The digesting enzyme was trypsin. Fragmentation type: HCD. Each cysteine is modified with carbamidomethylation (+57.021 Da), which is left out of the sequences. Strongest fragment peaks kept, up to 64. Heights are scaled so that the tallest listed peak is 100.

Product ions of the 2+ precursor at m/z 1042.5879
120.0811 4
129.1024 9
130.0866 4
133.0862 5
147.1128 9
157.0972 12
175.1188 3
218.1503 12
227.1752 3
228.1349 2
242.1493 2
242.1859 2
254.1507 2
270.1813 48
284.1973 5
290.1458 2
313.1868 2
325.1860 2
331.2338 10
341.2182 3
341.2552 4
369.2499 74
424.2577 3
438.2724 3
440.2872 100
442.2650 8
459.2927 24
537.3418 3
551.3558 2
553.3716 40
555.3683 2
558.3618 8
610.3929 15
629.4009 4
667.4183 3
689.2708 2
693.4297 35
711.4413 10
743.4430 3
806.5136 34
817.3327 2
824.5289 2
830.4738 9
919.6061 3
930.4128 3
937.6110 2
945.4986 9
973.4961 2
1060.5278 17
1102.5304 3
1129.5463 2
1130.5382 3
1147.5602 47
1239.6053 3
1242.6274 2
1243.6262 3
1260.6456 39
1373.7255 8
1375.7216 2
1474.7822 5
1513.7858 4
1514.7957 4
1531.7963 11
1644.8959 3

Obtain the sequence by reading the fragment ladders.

The precursor ion at m/z 1042.5879 carries charge 2+, so its neutral mass is 2083.161 Da.

y series from the C-terminal end, starting value H2O + H+ (19.018):
y1 147.1128: +128.0950 = K
y2 218.1503: +71.0375 = A
y3 331.2338: +113.0835 = L/I
y4 459.2927: +128.0589 = Q
y5 558.3618: +99.0691 = V
y6 629.4009: +71.0391 = A
y7 743.4430: +114.0421 = N
y8 830.4738: +87.0308 = S
y9 945.4986: +115.0248 = D
y10 1060.5278: +115.0292 = D
y11 1147.5602: +87.0324 = S
y12 1260.6456: +113.0854 = L/I
y13 1373.7255: +113.0799 = L/I
y14 1474.7822: +101.0567 = T
y15 1531.7963: +57.0141 = G
y16 1644.8959: +113.0996 = L/I
Gap from the last y ion to MH+: 439.27 = a gap, left open

b series (read from the N-terminus; start 1.007, a proton):
b 157.0972: +156.0899 = a gap (could be R, or G + V, in either order)
b 270.1813: +113.0841 = L/I
b 369.2499: +99.0686 = V
b 440.2872: +71.0373 = A
b 553.3716: +113.0844 = L/I
b 610.3929: +57.0213 = G
b 711.4413: +101.0484 = T
b 824.5289: +113.0876 = L/I
b 937.6110: +113.0821 = L/I

That gives [gap 156.0899]LVALGTLLSDDSNAVQLAK; these steps do not settle the rest. Mass does not tell L from I, so L stands for either.

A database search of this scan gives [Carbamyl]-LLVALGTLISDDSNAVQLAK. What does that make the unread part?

Gap 156.0899 -> [Carbamyl]-L (156.090)
Peptide mass: 2083.152 Da (calculated).

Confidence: 99%
Annotated peaks:
mz,ion
440.29,b4
369.25,b3
270.18,b2
1147.56,y11
553.37,b5
1260.65,y12
693.43,b7-H2O
806.51,b8-H2O
459.29,y4
1060.53,y10
610.39,b6
157.10,b1
218.15,y2
1531.80,y15
711.44,b7
331.23,y3
945.50,y9
129.10,a1
147.11,y1
830.47,y8
558.36,y5
442.27,y4-NH3
1373.73,y13
1474.78,y14
284.20,LVA internal
629.40,y6
130.09,y1-NH3
1514.80,y15-H2O isotope
341.26,a3
1513.79,y15-H2O
743.44,y7
1243.63,y12-NH3
341.22,VQL internal
1130.54,y11-NH3
919.61,b9-H2O
1644.90,y16
227.18,LI internal
228.13,VQ internal
824.53,b8
242.19,a2
1242.63,y12-H2O
313.19,QLA internal
937.61,b9
242.15,QL internal
1129.55,y11-H2O